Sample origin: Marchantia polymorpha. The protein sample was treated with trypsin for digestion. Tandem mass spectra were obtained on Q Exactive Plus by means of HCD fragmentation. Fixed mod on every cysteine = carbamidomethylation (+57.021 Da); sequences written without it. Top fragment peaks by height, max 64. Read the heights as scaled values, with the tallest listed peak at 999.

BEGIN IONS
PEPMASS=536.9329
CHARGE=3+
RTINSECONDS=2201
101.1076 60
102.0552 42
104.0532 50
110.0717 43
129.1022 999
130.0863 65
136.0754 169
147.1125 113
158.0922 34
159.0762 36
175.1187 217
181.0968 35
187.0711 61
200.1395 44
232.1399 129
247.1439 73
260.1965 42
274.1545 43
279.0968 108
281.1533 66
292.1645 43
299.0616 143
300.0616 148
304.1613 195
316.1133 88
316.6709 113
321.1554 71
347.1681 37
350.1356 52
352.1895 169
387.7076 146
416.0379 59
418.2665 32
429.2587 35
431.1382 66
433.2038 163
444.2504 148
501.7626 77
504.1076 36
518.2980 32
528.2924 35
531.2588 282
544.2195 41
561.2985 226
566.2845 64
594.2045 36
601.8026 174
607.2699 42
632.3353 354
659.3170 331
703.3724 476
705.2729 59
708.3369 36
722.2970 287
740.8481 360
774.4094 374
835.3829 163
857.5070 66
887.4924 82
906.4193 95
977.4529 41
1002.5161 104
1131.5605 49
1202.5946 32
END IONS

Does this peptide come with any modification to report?
Nope.

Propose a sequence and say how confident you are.
1. KYDAEDLAAAKEER (99%)

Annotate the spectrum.
101.1076 is a_1, 102.0552 is Imm-E, 136.0754 is Imm-Y, 158.0922 is y_1-NH3, 159.0762 is internal-DA-CO, 175.1187 is y_1, 187.0711 is internal-DA, 200.1395 is internal-AK, 274.1545 is b_2-H2O, 279.0968 is internal-YD, 281.1533 is y_4²⁺, 292.1645 is b_2, 304.1613 is y_2, 316.1133 is internal-DAE, 316.6709 is y_5²⁺, 350.1356 is internal-YDA, 352.1895 is y_6²⁺, 387.7076 is y_7²⁺, 431.1382 is internal-DAED, 433.2038 is y_3, 444.2504 is y_8²⁺, 501.7626 is y_9²⁺, 531.2588 is prec-NH3³⁺, 561.2985 is y_4, 566.2845 is y_10²⁺, 601.8026 is y_11²⁺, 607.2699 is b_5, 632.3353 is y_5, 659.3170 is y_12²⁺, 703.3724 is y_6, 705.2729 is b_6-NH3, 722.2970 is b_6, 740.8481 is y_13²⁺, 774.4094 is y_7, 835.3829 is b_7, 887.4924 is y_8, 906.4193 is b_8, 977.4529 is b_9, 1002.5161 is y_9, 1131.5605 is y_10, 1202.5946 is y_11

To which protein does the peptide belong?
TOG domain-containing protein (AXG93_1860s1130, A0A176VEH6), residues 282 to 295.